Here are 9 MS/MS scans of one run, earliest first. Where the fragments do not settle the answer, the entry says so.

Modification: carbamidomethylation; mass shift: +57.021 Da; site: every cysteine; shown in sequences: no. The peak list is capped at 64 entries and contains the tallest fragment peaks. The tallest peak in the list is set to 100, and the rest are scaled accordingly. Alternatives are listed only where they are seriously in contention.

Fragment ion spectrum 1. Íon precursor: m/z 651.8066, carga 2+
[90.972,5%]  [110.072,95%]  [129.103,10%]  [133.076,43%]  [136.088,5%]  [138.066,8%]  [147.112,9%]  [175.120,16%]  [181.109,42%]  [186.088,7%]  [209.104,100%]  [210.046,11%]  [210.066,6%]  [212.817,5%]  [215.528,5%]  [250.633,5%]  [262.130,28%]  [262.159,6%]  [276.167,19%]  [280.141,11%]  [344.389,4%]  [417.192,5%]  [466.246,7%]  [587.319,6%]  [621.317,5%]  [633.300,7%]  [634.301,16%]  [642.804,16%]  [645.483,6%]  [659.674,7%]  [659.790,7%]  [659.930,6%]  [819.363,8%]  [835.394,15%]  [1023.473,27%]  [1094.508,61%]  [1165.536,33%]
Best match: HAASTGQSASETR (90%)
Identified fragments:
- b2, 209.104
- immonium H, 110.072
- y11, 1094.508
- a2, 181.109
- y12, 1165.536
- b3-18, 262.130
- y10, 1023.473
- y2, 276.167
- precursor-18^2+, 642.804
- y1, 175.120
- y8, 835.394
- b3, 280.141
- int. GQ, 186.088

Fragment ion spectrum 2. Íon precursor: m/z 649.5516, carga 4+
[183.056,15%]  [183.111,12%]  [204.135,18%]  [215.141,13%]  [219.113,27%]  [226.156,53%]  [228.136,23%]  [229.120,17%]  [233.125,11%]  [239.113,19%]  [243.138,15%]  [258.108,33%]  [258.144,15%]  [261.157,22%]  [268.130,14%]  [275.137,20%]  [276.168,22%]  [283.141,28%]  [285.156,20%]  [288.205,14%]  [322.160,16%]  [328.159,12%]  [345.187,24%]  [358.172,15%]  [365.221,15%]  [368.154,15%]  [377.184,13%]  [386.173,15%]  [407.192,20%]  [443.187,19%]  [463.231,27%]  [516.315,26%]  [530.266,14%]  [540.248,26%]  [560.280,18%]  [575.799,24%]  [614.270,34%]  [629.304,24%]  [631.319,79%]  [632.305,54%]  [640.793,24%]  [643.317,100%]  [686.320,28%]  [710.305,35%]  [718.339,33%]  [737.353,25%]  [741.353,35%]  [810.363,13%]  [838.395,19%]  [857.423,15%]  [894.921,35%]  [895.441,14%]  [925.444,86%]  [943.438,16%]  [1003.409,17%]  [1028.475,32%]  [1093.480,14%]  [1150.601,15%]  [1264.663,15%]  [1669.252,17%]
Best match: no reliable match

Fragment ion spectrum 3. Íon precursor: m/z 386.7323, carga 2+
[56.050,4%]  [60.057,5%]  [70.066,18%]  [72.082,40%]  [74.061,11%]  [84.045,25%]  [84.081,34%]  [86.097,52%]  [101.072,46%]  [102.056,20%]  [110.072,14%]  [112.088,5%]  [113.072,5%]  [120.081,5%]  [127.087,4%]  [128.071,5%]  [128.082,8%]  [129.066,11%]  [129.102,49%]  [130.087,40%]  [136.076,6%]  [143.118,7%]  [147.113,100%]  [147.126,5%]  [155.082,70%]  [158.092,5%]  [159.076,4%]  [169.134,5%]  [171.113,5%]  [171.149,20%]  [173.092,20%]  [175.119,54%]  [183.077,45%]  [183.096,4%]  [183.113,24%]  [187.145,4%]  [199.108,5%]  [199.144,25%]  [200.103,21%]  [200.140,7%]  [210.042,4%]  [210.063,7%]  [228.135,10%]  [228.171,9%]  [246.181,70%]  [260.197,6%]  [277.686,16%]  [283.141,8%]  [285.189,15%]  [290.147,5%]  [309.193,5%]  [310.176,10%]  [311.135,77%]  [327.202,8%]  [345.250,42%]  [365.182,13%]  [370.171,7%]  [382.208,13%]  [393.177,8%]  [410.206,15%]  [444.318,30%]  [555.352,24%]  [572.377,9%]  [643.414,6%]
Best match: EAQVVVK (99%)
Identified fragments:
- y1, 147.113
- b3-18, 311.135
- y2, 246.181
- y1-18, 129.102
- immonium Q, 101.072
- b2-18, 183.077
- y3, 345.250
- immonium V, 72.082
- y1-17, 130.087
- immonium K-17, 84.081
- y4, 444.318
- immonium E-18, 84.045
- int. VV, 199.144
- y5-17, 555.352
- int. AQ, 200.103
- int. VV-28, 171.149
- a2, 173.092
- a1, 102.056
- b4-18, 410.206
- int. QV, 228.135
- y2-18, 228.171
- y5, 572.377
- int. QVV, 327.202
- int. QV-28, 200.140
- y6, 643.414

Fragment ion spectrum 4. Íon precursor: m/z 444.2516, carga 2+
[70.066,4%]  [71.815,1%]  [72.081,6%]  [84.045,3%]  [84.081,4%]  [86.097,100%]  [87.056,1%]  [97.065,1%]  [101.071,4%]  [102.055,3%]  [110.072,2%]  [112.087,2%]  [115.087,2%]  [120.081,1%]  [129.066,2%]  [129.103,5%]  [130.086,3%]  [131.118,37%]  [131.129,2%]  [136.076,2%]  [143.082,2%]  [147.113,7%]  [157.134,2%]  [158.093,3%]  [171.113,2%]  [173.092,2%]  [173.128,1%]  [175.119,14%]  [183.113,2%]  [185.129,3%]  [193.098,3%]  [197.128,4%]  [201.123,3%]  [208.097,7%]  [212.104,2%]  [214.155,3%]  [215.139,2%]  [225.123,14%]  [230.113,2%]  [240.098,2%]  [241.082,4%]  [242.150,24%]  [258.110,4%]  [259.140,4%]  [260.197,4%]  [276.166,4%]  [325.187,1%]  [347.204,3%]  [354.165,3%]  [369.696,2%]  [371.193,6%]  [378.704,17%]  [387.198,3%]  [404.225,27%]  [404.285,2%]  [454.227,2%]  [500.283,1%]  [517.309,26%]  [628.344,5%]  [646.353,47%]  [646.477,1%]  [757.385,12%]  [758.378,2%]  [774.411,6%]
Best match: IQENQKK (70%)
Identified fragments:
- immonium L/I, 86.097
- y5, 646.353
- y4, 517.309
- b2, 242.150
- y6-18^2+, 378.704
- b2-17, 225.123
- y6-17, 757.385
- y1, 147.113
- b3, 371.193
- y6, 774.411
- y1-18, 129.103
- y5-18, 628.344
- immonium K-17, 84.081
- int. QE, 258.110
- immonium Q, 101.071
- a2, 214.155
- immonium E, 102.055
- immonium E-18, 84.045
- y1-17, 130.086
- b3-17, 354.165
- int. QE-28, 230.113
- int. QE-18, 240.098
- immonium N, 87.056
- y4-17, 500.283

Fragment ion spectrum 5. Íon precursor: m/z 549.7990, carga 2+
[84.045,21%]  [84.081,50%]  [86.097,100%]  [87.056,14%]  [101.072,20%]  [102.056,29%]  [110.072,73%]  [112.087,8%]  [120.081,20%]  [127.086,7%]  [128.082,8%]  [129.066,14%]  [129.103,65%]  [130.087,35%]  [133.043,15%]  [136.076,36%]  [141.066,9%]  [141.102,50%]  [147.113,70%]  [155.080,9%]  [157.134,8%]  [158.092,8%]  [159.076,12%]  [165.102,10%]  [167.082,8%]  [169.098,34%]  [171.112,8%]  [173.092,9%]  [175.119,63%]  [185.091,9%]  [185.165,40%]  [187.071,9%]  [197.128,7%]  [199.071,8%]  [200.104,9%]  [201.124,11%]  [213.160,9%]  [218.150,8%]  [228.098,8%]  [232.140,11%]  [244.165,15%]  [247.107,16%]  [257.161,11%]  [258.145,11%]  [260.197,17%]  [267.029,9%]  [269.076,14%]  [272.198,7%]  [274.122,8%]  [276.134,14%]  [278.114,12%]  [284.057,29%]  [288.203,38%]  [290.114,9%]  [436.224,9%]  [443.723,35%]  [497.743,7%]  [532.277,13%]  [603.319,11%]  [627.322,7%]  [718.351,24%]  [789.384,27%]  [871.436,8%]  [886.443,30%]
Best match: VIPADNQSVR (85%)
Identified fragments:
- immonium L/I, 86.097
- y1, 175.119
- a2, 185.165
- y8^2+, 443.723
- y8, 886.443
- y7, 789.384
- y6, 718.351
- immonium Q-17, 84.045
- immonium Q, 101.072
- immonium N, 87.056
- y2-17, 257.161
- y5, 603.319
- b2, 213.160
- immonium R-17, 112.087
- y1-17, 158.092

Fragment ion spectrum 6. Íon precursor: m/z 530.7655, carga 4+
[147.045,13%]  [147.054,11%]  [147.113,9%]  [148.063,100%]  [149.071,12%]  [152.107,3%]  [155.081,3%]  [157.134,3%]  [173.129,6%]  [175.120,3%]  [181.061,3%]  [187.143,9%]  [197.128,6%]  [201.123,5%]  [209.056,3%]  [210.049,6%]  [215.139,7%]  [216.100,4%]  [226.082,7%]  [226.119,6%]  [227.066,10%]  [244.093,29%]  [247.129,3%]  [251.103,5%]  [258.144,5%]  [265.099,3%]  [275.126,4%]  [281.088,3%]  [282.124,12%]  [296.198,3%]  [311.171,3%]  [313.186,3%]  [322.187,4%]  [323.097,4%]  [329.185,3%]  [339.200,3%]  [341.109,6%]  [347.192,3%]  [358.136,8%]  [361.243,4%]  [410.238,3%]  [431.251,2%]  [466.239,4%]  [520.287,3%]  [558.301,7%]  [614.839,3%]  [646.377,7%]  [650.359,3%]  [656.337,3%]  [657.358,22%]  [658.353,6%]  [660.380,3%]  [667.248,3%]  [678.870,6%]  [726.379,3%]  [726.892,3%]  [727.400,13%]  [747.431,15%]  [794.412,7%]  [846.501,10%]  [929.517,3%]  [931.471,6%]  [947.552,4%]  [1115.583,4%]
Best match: unidentified

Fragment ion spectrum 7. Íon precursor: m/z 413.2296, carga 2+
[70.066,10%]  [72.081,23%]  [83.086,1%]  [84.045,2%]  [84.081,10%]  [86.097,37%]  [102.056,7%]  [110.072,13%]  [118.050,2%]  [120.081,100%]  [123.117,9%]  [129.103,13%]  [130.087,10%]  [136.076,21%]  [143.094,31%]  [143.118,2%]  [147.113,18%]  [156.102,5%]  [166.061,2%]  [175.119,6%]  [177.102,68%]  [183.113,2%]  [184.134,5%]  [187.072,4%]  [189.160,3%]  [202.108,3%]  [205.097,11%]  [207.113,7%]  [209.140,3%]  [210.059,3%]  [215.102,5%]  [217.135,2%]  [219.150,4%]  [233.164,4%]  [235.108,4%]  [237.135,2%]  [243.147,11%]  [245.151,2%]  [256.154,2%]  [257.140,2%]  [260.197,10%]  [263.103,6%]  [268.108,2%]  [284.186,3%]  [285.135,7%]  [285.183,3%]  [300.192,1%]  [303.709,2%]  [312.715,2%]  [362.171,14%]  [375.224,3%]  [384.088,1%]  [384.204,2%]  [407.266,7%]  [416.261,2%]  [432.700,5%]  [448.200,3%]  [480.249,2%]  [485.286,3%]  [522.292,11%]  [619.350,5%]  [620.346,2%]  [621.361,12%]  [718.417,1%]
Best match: GFVDFIK (85%)
Identified fragments:
- immonium F, 120.081
- a2, 177.102
- immonium L/I, 86.097
- immonium V, 72.081
- y1, 147.113
- int. FVD, 362.171
- y1-18, 129.103
- y5, 621.361
- b2, 205.097
- y4, 522.292
- immonium K-17, 84.081
- y1-17, 130.087
- y2, 260.197
- y3, 407.266
- int. DF, 263.103
- int. VD, 215.102
- int. DF-28, 235.108

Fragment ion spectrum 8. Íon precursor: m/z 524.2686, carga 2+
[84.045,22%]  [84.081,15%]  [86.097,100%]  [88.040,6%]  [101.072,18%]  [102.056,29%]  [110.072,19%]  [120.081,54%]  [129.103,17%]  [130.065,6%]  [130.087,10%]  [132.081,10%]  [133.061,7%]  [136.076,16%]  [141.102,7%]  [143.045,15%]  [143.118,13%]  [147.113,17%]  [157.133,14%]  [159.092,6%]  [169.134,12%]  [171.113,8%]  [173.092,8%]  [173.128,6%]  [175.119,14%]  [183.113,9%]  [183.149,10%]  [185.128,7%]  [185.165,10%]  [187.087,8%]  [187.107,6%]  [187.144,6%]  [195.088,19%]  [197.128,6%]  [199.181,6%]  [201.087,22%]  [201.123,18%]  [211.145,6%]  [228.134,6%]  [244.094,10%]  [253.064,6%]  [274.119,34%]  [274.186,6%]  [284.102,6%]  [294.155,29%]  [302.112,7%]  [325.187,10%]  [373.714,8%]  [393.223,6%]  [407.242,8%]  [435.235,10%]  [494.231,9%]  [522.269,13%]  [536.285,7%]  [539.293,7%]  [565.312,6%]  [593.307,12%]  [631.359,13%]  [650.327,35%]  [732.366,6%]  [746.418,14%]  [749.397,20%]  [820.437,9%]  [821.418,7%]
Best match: DWPLNFQK (65%)
Identified fragments:
- immonium L/I, 86.097
- immonium F, 120.081
- a2, 274.119
- immonium Q-17, 84.045
- immonium Q, 101.072
- y1, 147.113
- y1-18, 129.103
- immonium K-17, 84.081
- y6, 746.418
- y5^2+, 325.187
- y1-17, 130.087
- b4-18, 494.231
- y6^2+, 373.714
- y4, 536.285
- b2, 302.112
- immonium W, 159.092
- b2-18, 284.102
- a1, 88.040

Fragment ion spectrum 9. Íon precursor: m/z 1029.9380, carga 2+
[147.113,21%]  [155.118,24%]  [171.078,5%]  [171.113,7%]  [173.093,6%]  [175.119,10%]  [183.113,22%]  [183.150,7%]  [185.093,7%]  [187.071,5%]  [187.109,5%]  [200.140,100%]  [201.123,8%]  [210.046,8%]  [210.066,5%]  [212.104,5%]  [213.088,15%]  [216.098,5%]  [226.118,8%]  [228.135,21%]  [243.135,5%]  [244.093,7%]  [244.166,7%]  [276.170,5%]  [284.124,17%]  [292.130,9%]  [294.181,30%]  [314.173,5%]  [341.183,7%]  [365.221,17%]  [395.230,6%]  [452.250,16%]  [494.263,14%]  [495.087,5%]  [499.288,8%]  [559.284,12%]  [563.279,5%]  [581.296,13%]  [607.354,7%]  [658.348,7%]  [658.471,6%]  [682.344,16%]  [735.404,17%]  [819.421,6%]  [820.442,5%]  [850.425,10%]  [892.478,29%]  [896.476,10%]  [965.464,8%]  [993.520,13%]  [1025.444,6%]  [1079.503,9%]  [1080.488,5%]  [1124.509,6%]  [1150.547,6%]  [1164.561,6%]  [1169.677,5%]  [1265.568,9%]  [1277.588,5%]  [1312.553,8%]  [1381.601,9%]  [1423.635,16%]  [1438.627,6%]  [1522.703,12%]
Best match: none found

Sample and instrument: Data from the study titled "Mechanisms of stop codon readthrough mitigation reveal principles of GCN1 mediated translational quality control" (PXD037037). The study's record names Caenorhabditis elegans and Homo sapiens. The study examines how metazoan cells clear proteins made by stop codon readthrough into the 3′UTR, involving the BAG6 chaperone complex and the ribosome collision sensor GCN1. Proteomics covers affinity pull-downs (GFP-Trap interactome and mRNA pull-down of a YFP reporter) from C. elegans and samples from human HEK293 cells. Digestion was done with trypsin. Measured on Q Exactive HF (HCD).